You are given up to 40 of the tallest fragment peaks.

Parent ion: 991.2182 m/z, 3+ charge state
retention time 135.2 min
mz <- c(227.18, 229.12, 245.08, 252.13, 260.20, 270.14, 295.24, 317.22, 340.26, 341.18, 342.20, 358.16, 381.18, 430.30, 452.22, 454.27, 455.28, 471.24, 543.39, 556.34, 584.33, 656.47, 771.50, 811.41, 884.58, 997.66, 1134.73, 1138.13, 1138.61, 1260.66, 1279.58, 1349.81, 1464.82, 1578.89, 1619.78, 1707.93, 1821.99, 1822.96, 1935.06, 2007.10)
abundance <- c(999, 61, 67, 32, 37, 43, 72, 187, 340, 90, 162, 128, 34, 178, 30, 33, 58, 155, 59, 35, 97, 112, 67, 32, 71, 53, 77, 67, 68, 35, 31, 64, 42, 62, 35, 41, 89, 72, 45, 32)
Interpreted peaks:
m/z 260.20: y2 +LK
m/z 317.22: y3 +G
m/z 430.30: y4 +L
m/z 543.39: y5 +I
m/z 656.47: y6 +L
m/z 771.50: y7 +D
m/z 884.58: y8 +L
m/z 997.66: y9 +L
m/z 1134.73: y10 +H
m/z 1349.81: y12 +SQ
m/z 1578.89: y14 +ND
m/z 1707.93: y15 +E
m/z 1821.99: y16 +N
m/z 1935.06: y17 +L
m/z 1138.13: y21++
m/z 227.18: b2 +LL
m/z 340.26: b3 +I
m/z 229.12: int LD
m/z 245.08: int DE
m/z 252.13: int PTA-H2O
m/z 270.14: int PTA
m/z 341.18: int PTAA
m/z 342.20: int ILD
m/z 358.16: int LDE
m/z 454.27: int PTAAL
m/z 455.28: int LILD
m/z 471.24: int ILDE
Top candidate: LLILDEPTAALNENDSQHLLDLILGLK [confident]
Modifications: none
Molecular formula: C133H223N33O43
Calculated monoisotopic mass: 2970.6278 Da
Mass error: +1.7 ppm
Bonds covered: 17 of 26
Observed mass: 2970.633 Da

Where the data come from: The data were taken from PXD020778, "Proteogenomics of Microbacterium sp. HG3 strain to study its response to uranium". The analysed material came from Microbacterium sp. The sample: strain: HG3. The proteins were cleaved with trypsin. What were the spectra measured on? Q Exactive HF.